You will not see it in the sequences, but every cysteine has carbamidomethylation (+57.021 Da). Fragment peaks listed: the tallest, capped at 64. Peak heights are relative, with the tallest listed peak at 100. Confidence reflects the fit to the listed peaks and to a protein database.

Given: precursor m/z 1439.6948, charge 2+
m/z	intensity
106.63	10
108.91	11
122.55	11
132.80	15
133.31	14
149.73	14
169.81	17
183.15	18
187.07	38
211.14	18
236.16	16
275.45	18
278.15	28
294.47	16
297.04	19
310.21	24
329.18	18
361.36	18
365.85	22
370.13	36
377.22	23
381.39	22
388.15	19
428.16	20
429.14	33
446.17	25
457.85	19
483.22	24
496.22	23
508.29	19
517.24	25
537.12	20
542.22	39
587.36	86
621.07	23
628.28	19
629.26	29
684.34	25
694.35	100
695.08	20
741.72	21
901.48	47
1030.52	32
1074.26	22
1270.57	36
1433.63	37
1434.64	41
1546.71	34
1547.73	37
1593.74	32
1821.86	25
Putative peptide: QMGELSQVLADIDDFSVEGQEPIVMK
Reliability: 90%
Mods: none; Chemical formula: C124H200N30O44S2; Explained intensity: 35%; Bond coverage: 8 of 25; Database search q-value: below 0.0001; Protein match: Glutamate--tRNA ligase (gltX, A0A2A6EF76); Position in protein: 427-452; Organism: Prevotella intermedia; Order taken from the database: Q1-E4, L5-A10, D11-I12, D13-V17, G19-E21, P22-I23, M25-K26
Ion assignments: 278.15: y2, 310.21: int. PIV, 329.18: int. LSQ, 377.22: y3, 428.16: b4-18, 429.14: b4-17, 446.17: b4, 542.22: b5-17, 587.36: y5, 628.28: b6-18, 629.26: b6-17, 901.48: y8, 1030.52: y9, 1593.74: y14, 1821.86: y16

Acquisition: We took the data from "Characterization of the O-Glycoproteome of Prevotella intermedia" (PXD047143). Sample source (organism): Prevotella intermedia ATCC 25611 = DSM 20706. Proteins were cut into peptides with trypsin. The spectra were recorded on Orbitrap Fusion Lumos.